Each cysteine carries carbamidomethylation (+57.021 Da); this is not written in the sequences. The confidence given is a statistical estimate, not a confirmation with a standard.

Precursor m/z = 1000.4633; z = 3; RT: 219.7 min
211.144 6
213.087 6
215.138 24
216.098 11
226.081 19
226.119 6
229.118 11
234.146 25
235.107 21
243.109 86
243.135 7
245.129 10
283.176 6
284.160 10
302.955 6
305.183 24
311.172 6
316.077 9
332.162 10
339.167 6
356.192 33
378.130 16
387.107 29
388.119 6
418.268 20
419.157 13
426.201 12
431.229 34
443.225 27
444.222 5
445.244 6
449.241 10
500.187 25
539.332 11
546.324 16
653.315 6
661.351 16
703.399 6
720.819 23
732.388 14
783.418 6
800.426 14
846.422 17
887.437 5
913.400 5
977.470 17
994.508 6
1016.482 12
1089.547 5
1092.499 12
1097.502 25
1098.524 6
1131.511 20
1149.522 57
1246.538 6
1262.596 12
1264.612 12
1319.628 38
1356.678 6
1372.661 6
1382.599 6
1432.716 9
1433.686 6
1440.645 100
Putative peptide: NQISPFISQM[Oxidation]CNMLGLGDMNADQLASK (confidence 55%); else NQISPFISQMCNM[Oxidation]LGLGDMNADQLASK (confidence 45%)
Same sequence; the site is what is uncertain.
Source protein: ATPase GET3 (GET3, O43681)
Position in protein: 195-221
Organism: Homo sapiens
Labelled peaks under the best match: 234.146 y2, 305.183 y3, 418.268 y4, 546.324 y5, 661.351 y6, 732.388 y7, 846.422 y8, 977.470 y9, 1092.499 y10, 1149.522 y11, 1262.596 y12, 1319.628 y13, 1432.716 y14, 243.109 b2, 356.192 b3, 443.225 b4, 800.426 b7, 1131.511 y11-H2O, 226.081 b2-NH3, 339.167 b3-NH3, 426.201 b4-NH3, 216.098 int SQ, 245.129 int PF, 332.162 int SPF, 445.244 int ISPF

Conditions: The biological material was derived from Homo sapiens. Sample details: material: cell line; strain: JHOS4. Enzyme used for proteolysis: trypsin. MS/MS fragmentation: HCD.